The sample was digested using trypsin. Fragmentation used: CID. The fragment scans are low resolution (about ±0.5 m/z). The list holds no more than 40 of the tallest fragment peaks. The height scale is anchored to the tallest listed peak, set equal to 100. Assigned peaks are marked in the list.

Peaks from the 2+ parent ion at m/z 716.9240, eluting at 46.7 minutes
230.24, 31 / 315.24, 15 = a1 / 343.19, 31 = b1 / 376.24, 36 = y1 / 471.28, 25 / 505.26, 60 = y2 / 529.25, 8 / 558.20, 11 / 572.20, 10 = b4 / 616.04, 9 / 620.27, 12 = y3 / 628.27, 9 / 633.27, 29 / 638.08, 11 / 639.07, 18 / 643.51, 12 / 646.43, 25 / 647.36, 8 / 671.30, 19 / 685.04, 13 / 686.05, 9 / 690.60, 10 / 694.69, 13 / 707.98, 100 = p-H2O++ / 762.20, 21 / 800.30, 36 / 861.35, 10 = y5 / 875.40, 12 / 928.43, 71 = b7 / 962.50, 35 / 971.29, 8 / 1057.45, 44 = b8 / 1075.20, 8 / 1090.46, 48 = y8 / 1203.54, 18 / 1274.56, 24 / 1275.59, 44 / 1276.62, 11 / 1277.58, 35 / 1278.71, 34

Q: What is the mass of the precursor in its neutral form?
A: Multiplying (m/z − 1.00728) by 2 gives a neutral mass of 1431.833 Da.

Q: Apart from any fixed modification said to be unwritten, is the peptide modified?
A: Yes, the peptide bears a TMT 6/10/11-plex tag on the N-terminus and a TMT 6/10/11-plex tag on K9.

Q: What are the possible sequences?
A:
* (tmt)-LGTALQDEK(tmt) [fairly confident]
* (tmt)-LQSLEQEK(tmt) [doubtful]

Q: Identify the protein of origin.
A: Bridge-like lipid transfer protein family member 1 (Bltp1, A2AAE1), residues 4987 to 4995.

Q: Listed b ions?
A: b1, b4, b7 and b8.

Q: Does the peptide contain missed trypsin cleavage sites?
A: Zero.

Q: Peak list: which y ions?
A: y1, y2, y3, y5 and y8.